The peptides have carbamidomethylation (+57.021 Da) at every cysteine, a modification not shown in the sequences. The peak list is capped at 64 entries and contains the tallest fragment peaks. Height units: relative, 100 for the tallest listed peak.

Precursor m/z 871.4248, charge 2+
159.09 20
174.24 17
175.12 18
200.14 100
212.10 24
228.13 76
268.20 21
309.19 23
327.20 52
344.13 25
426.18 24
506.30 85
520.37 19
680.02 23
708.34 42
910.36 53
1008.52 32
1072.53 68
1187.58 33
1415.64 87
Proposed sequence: NLVPMDPN[Ammonia-loss]GLSDPYVK (confidence 0.35)
Explained peaks: 200.14 is a2; 228.13 is b2; 309.19 is b3-H2O; 327.20 is b3; 344.13 is int(PMD); 506.30 is y4; 708.34 is y13++; 1072.53 is y10; 1187.58 is y11; 1415.64 is y13

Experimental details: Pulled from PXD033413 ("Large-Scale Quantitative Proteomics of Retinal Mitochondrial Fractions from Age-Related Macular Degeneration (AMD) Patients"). The biological material was derived from Homo sapiens. Experimental condition: material: retinal pigment epithelium, organelle-enriched fraction; clinical group: early AMD (Minnesota Grading System stage 2). Digested with trypsin. The spectra were recorded on Orbitrap Fusion Lumos.